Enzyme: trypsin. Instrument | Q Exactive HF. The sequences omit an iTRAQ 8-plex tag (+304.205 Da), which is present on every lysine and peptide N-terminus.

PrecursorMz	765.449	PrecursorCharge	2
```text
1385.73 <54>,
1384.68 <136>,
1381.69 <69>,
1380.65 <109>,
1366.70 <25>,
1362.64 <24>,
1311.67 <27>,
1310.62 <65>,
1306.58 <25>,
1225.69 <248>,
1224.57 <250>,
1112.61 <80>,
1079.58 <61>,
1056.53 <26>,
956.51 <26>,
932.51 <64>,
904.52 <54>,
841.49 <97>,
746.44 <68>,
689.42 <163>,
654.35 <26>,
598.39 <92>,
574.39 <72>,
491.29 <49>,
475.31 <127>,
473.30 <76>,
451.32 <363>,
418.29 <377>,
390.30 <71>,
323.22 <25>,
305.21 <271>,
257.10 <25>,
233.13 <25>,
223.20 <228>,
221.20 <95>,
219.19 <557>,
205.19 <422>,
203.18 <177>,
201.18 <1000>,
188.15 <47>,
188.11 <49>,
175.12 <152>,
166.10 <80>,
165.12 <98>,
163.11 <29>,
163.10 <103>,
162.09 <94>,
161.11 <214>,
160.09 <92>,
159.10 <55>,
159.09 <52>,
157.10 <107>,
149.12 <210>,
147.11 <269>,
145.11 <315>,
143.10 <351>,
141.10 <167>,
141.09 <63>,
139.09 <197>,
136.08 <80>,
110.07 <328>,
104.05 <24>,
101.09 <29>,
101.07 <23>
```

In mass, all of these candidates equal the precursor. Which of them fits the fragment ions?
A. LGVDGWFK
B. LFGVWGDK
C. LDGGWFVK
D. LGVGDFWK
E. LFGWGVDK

The answer is A. b and y ions matched: 12 for A, 4 for B, 4 for C, 8 for D and 4 for E.

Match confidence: almost certain, 99%
Ion assignments: Imm-W at 159.09 | tag ion at 305.21 | a1 at 390.30 | b1 at 418.29 | y1 at 451.32 | b2 at 475.31 | b3 at 574.39 | y2 at 598.39 | b4 at 689.42 | b5 at 746.44 | y4 at 841.49 | a6 at 904.52 | b6 at 932.51 | y5 at 956.51 | b7 at 1079.58 | y7 at 1112.61